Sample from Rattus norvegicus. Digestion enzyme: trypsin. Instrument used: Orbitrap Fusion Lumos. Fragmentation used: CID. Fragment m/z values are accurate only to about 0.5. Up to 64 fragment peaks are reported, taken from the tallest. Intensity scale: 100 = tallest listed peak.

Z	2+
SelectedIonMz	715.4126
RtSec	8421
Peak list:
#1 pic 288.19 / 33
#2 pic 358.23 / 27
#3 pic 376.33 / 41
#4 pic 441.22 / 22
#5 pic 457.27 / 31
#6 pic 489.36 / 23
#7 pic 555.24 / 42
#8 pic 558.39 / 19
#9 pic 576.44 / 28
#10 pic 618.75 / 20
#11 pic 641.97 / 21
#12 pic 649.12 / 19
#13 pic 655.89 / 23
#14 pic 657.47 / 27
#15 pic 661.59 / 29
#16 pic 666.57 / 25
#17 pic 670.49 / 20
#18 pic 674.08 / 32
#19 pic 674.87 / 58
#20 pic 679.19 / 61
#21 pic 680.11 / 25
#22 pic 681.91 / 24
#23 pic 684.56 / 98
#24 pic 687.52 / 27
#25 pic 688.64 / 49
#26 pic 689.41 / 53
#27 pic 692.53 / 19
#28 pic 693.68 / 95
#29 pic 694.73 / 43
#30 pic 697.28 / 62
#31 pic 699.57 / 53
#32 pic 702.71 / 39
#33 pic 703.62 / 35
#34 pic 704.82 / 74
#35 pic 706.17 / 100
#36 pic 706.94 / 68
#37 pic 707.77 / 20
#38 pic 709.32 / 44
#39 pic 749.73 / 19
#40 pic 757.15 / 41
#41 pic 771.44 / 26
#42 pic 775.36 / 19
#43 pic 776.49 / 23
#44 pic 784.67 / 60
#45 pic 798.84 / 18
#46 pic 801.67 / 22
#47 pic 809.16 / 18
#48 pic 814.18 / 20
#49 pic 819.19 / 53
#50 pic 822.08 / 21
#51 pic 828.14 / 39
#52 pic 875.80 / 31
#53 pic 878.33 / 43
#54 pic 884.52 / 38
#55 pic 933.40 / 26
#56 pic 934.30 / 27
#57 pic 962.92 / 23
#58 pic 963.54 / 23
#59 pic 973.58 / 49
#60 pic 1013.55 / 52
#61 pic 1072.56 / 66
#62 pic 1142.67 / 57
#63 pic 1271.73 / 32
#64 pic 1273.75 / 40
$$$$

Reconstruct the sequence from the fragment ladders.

Since the precursor at m/z 715.4126 has charge 2+, its neutral mass is 1428.811 Da.

Stepping through the y ions from the C-terminus, beginning from water plus a proton (19.018):
y2 288.19: +269.17 = a gap that could be L/I + R
y? 973.58: +685.39 = an open gap
y? 1072.56: +98.98 = V
From the final y ion to the full peptide (MH+): 357.26 = Q with the terminal +229.16

The b-ion series, read from the N-terminus, with a start of 1.007 (one proton):
b1 358.23: +357.22 = Q with the terminal +229.16
b2 457.27: +99.04 = V
b3 558.39: +101.12 = T
b4 657.47: +99.08 = V
b5 771.44: +113.97 = N
b6 884.52: +113.08 = L/I
b7 1013.55: +129.03 = E
b8 1142.67: +129.12 = E
MH+ minus water minus the last b ion: 269.14 = a gap that could be L/I + R

Combined: (+229.16)-QVTVNLEE[269.17 Da]. These steps give only the mass of each gap. L stands for leucine or isoleucine, which have the same mass.

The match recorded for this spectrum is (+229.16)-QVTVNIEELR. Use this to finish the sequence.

269.17: LR, 269.185 by calculation
The peptide's calculated mass is 1428.814 Da.

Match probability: 99%
Assignments:
288.19 → y2
973.58 → y8
1072.56 → y9
358.23 → b1
457.27 → b2
558.39 → b3
657.47 → b4
771.44 → b5
884.52 → b6
1013.55 → b7
1142.67 → b8
706.17 → p-H2O^2